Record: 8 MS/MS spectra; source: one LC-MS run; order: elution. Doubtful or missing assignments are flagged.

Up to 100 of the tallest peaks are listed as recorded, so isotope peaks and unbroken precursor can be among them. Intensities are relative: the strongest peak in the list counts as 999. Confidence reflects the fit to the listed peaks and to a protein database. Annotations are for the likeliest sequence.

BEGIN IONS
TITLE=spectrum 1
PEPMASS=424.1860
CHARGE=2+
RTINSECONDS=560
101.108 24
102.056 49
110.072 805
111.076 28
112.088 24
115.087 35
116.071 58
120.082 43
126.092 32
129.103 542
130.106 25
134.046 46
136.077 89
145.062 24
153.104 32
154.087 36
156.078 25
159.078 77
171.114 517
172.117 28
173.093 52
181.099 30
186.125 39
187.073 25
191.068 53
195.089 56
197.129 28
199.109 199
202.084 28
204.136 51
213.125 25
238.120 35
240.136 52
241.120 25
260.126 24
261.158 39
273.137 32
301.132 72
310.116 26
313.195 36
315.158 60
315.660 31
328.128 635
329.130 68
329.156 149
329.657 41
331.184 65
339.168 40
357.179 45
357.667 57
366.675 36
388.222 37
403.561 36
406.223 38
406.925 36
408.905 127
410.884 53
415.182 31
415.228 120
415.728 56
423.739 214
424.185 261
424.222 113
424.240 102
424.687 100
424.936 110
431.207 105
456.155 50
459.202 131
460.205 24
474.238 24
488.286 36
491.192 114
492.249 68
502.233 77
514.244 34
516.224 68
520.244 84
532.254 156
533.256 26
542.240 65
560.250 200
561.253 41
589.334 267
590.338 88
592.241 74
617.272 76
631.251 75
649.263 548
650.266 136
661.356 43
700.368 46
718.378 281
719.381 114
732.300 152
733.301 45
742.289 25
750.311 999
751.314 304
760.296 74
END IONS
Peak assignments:
  134.046 y1
  191.068 y2
  328.128 y3
  491.192 y4
  592.241 y5
  649.263 y6
  750.311 y7
  199.109 b2
  357.179 b4
  520.244 b5
  329.156 b6++
  357.667 b7++
  310.116 y3-H2O
  631.251 y6-H2O
  732.300 y7-H2O
  181.099 b2-H2O
  238.120 b3-H2O
  339.168 b4-H2O
  502.233 b5-H2O
  171.114 a2
  492.249 a5
  415.182 parent-H2O++
  424.185 parent++
  159.078 TG internal
  195.089 HG internal
  260.126 TGT internal
  273.137 YH-CO internal
  301.132 YH internal
  459.202 GTYH internal
  110.072 immonium H
  136.077 immonium Y
  111.076 immonium H isotope
  172.117 a2 isotope
  329.130 y3 isotope
  329.657 b6++ isotope
  424.687 parent++ isotope
  460.205 GTYH internal isotope
  650.266 y6 isotope
  733.301 y7-H2O isotope
  751.314 y7 isotope
Best hit: PTGTYHGD (prob. 98%)
Chemical formula: C36H50N10O14
Intensity explained: 59%
Cleavages seen: 7 of 7

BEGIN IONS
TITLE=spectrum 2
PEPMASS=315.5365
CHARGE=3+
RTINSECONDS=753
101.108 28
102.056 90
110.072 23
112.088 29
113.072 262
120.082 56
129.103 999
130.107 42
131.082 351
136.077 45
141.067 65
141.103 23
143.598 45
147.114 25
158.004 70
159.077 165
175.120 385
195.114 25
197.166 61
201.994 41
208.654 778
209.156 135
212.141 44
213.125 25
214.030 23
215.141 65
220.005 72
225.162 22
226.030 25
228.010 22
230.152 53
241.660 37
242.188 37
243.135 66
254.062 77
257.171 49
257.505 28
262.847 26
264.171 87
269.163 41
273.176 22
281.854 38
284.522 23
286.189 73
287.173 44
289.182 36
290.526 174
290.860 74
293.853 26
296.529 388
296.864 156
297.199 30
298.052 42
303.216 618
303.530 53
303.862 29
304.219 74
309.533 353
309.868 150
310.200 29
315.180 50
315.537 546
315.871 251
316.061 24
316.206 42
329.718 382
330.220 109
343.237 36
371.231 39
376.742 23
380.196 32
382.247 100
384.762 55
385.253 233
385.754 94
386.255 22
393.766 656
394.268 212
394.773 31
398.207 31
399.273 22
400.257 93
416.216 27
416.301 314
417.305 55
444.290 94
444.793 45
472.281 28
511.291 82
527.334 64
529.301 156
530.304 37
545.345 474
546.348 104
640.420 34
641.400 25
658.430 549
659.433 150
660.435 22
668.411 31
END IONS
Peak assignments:
  175.120 y1
  303.216 y2
  416.301 y3
  208.654 y3++
  545.345 y4
  273.176 y4++
  658.430 y5
  329.718 y5++
  393.766 y6++
  262.847 y6+++
  159.077 b2
  287.173 b3
  400.257 b4
  529.301 b5
  286.189 y2-NH3
  143.598 y2-NH3++
  399.273 y3-NH3
  527.334 y4-H2O
  264.171 y4-H2O++
  640.420 y5-H2O
  641.400 y5-NH3
  384.762 y6-H2O++
  385.253 y6-NH3++
  141.067 b2-H2O
  269.163 b3-H2O
  382.247 b4-H2O
  511.291 b5-H2O
  376.742 b7-H2O++
  131.082 a2
  309.533 parent-H2O+++
  315.537 parent+++
  215.141 IE-CO internal
  242.188 KI internal
  243.135 IE internal
  371.231 KIE internal
  101.108 immonium K
  102.056 immonium E
  112.088 immonium R-NH3
  209.156 y3++ isotope
  304.219 y2 isotope
  309.868 parent-H2O+++ isotope
  310.200 parent-H2O+++ 2nd isotope
  315.871 parent+++ isotope
  316.206 parent+++ 2nd isotope
  330.220 y5++ isotope
  385.754 y6-NH3++ isotope
  386.255 y6-NH3++ 2nd isotope
  394.268 y6++ isotope
  394.773 y6++ 2nd isotope
  417.305 y3 isotope
  530.304 b5 isotope
  546.348 y4 isotope
  659.433 y5 isotope
  660.435 y5 2nd isotope
Best hit: SAKIELKR (prob. 95%)
Chemical formula: C41H77N13O12
Intensity explained: 71%
Cleavages seen: 6 of 7
Protein: BTB/POZ domain-containing protein 3 (BTBD3, Q9Y2F9)
Protein positions: 423-430
Organism: Homo sapiens

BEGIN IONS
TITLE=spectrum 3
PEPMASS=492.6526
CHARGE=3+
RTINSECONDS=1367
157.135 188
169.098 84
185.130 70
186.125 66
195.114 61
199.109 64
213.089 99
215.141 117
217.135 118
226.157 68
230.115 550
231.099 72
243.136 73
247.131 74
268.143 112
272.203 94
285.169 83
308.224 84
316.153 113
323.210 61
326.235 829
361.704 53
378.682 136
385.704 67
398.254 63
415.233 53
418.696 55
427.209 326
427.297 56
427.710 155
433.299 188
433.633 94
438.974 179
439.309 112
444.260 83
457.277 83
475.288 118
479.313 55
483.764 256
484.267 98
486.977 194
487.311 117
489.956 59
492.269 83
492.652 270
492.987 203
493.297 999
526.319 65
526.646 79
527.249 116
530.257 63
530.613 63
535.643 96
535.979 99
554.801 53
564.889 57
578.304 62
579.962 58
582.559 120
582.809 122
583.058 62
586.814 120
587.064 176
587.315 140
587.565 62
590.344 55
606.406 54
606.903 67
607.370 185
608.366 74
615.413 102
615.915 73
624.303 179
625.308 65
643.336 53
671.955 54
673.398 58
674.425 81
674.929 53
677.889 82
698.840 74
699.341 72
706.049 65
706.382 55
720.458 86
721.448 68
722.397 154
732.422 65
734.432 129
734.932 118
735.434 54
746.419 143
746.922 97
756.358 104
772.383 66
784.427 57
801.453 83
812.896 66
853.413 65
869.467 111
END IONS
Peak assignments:
  247.131 y2
  674.425 y11++
  564.889 b9++
  615.413 b10++
  671.955 b11++
  606.406 b10-H2O++
  606.903 b10-NH3++
  486.977 parent-NH3+++
  492.652 parent+++
  487.311 parent-NH3+++ isotope
  492.987 parent+++ isotope
  615.915 b10++ isotope
  674.929 y11++ isotope
Best hit: KKKKQVLKFTLD (prob. 75%)

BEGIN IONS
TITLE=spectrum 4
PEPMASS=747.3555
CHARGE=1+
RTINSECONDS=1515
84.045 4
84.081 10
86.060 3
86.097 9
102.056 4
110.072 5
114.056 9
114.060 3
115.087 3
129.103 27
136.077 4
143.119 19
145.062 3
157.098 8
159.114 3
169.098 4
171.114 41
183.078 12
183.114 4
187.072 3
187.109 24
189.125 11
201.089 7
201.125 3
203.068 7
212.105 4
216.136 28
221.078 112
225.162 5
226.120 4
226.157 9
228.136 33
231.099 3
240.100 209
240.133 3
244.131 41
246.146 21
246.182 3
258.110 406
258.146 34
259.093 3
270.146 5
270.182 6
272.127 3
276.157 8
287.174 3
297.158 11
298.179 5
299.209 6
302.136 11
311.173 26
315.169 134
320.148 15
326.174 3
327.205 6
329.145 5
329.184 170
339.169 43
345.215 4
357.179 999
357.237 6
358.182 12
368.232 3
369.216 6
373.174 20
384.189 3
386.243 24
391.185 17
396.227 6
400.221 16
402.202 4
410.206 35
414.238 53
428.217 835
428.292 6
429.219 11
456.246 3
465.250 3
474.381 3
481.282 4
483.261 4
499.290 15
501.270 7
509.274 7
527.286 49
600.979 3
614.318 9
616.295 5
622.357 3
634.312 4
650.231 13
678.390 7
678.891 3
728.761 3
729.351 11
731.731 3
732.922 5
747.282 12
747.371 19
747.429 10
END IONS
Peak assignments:
  221.078 y2
  320.148 y3
  391.185 y4
  634.312 y7
  114.056 b1
  201.089 b2
  258.110 b3
  357.179 b4
  428.217 b5
  527.286 b6
  614.318 b7
  203.068 y2-H2O
  302.136 y3-H2O
  373.174 y4-H2O
  616.295 y7-H2O
  339.169 b4-H2O
  410.206 b5-H2O
  509.274 b6-H2O
  86.060 a1
  329.184 a4
  400.221 a5
  499.290 a6
  729.351 parent-H2O
  129.103 GV-CO internal
  143.119 VA-CO internal
  145.062 SG internal
  157.098 GV internal
  159.114 VS-CO internal
  169.098 VS-H2O internal
  171.114 VA internal
  187.109 VS internal
  226.120 SGV-H2O internal
  228.136 GVA internal
  244.131 SGV internal
  258.146 AVS internal
  270.182 VAV internal
  315.169 SGVA internal
  327.205 GVAV internal
  358.182 b4 isotope
  429.219 b5 isotope
Best hit: [Acetyl]-ASGVAVSD (prob. 90%)
Chemical formula: C30H50N8O14
Intensity explained: 83%
Cleavages seen: 7 of 7
Protein: Cofilin-1 (CFL1, P23528)
Protein positions: 2-9
Organism: Homo sapiens

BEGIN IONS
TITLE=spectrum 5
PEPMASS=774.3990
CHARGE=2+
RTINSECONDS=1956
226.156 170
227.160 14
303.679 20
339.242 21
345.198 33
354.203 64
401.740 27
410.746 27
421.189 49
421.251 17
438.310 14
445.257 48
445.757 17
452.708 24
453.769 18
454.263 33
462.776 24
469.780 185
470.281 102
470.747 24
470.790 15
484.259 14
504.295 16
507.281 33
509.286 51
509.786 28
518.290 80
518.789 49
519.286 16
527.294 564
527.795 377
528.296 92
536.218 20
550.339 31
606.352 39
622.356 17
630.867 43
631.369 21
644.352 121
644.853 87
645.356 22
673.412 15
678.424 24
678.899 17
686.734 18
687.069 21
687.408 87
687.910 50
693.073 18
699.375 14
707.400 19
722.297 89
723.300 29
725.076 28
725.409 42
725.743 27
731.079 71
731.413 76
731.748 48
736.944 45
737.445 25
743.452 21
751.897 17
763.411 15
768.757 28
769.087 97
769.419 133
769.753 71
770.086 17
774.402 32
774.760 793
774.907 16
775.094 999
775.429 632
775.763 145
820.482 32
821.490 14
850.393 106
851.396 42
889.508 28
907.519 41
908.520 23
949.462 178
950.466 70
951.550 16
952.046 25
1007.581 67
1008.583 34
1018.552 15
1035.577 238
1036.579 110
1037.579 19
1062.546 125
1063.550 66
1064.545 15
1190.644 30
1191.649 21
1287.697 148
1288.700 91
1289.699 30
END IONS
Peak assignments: none
Best hit: no confident match

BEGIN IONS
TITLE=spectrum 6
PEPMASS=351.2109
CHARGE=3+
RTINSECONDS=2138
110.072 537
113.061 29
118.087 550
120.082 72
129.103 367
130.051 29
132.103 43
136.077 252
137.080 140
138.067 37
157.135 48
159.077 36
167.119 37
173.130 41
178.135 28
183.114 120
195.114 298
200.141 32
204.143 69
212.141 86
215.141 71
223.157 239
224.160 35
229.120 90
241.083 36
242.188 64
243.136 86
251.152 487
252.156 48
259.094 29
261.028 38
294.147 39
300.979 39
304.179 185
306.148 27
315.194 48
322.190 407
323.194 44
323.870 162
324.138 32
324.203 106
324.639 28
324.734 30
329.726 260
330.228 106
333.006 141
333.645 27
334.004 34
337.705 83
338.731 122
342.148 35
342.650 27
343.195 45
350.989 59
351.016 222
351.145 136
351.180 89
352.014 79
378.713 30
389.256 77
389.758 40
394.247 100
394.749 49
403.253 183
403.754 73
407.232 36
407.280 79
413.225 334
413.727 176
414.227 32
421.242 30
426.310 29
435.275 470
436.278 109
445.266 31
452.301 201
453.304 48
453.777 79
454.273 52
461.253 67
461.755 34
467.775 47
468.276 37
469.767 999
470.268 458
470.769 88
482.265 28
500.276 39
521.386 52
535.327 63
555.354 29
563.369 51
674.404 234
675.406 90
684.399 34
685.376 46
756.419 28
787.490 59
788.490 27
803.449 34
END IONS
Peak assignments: none
Best hit: none found

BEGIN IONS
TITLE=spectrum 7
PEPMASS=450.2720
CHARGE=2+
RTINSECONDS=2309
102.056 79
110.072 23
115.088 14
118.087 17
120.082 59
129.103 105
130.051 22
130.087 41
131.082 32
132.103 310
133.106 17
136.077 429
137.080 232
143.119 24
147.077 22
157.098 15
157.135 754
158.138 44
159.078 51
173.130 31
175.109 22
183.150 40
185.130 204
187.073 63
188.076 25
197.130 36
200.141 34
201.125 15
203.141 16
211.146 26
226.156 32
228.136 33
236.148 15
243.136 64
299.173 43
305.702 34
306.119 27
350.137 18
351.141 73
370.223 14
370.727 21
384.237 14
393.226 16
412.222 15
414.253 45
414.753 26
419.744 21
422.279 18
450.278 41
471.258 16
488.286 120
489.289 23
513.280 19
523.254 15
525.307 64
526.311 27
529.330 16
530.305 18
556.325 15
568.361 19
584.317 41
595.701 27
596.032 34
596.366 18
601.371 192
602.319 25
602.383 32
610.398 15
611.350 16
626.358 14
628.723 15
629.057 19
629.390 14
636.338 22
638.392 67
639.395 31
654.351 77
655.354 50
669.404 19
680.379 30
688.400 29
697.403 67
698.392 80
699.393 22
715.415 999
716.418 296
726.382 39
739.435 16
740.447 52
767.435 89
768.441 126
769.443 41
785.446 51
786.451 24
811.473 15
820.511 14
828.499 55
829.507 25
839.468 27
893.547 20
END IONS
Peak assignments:
  132.103 y1
  203.141 y2
  488.286 y4
  601.371 y5
  715.415 y6
  828.499 y7
  185.130 b2
  299.173 b3
  568.361 b5
  697.403 b6
  768.441 b7
  471.258 y4-NH3
  698.392 y6-NH3
  811.473 y7-NH3
  680.379 b6-NH3
  157.135 a2
  669.404 a6
  740.447 a7
  200.141 LN-CO internal
  228.136 LN internal
  384.237 NIR internal
  513.280 NIRE internal
  102.056 immonium E
  133.106 y1 isotope
  158.138 a2 isotope
  489.289 y4 isotope
  699.393 y6-NH3 isotope
  716.418 y6 isotope
  769.443 b7 isotope
  829.507 y7 isotope
Best hit: ALNIREAI (prob. 95%)
Chemical formula: C39H70N12O12
Intensity explained: 57%
Cleavages seen: 7 of 7
Protein: Actin-histidine N-methyltransferase (SETD3, Q86TU7)
Protein positions: 535-542
Organism: Homo sapiens

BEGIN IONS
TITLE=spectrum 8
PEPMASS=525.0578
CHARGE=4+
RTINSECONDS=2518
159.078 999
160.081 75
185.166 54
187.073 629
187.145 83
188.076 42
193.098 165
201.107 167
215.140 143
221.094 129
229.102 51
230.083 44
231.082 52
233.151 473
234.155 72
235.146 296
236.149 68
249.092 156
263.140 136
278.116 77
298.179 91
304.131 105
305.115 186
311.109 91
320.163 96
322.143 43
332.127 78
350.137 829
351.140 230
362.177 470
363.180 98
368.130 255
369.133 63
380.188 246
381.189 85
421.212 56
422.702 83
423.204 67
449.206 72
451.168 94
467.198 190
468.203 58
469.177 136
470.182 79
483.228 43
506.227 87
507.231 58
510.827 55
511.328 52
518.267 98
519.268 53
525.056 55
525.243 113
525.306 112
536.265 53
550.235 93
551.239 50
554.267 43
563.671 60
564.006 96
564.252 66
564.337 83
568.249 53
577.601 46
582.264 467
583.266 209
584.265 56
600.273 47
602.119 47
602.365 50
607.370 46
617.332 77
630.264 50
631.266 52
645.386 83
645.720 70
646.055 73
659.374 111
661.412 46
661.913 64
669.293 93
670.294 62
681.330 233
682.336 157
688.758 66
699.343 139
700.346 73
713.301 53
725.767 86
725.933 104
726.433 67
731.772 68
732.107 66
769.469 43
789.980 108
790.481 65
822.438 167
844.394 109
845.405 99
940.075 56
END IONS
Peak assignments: none
Best hit: unknown

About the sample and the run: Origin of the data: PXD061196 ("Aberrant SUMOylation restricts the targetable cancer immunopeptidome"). Species of origin: Homo sapiens. Sample conditions: strain: Karpas-1106P; material: cells (cell line); health: primary mediastinal large B-cell lymphoma; extract: HLA class-I bound peptides (W6/32 immunopurification). There was no protease digestion in this experiment. Acquisition details: instrument Q Exactive, fragmentation HCD.